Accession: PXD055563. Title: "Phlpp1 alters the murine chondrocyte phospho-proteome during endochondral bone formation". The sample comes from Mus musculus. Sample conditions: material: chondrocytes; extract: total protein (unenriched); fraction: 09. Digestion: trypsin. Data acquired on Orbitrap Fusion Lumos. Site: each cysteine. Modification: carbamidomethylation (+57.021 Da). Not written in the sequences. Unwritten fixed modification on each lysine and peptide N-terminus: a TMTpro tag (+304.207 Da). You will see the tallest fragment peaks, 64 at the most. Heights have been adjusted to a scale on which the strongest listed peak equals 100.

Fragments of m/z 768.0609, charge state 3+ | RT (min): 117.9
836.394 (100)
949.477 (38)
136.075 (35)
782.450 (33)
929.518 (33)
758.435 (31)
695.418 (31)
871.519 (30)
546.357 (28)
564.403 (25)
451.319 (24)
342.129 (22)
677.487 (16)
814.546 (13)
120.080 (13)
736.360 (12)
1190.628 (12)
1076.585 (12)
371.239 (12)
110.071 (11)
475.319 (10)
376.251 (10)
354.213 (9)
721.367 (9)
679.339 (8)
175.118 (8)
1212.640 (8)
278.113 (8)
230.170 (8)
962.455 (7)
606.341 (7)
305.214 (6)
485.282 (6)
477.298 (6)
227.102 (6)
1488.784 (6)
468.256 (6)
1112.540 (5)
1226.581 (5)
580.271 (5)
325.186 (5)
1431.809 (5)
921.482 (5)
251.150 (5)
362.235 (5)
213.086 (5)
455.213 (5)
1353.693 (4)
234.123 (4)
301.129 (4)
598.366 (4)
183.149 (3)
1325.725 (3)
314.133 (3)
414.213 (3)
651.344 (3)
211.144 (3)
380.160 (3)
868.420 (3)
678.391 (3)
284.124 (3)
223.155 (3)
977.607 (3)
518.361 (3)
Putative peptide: ATEN[Deamidated]DIYNFFSPLNPVR
Est. probability: 0.99
Elemental formula: C99[13C]7H157N23[15N]2O32
Theoretical neutral mass: 2301.1602 Da
Explained intensity: 57%
Bond coverage: 15 of 16
Residues whose order the peaks leave open: P15-V16
Ions assigned:
120.080 imm(F)
136.075 imm(Y)
175.118 y1
183.149 internal PL-CO
211.144 internal PL
278.113 internal YN
305.214 tag ion
325.186 internal PLN
354.213 y3-NH3
371.239 y3
376.251 b1
468.256 y4-NH3
477.298 b2
485.282 y4
598.366 y5
606.341 b3
678.391 y6-NH3
695.418 y6
721.367 b4
782.450 y7
836.394 b5
921.482 a6
929.518 y8
949.477 b6
1076.585 y9
1112.540 b7
1190.628 y10
1226.581 b8
1353.693 y11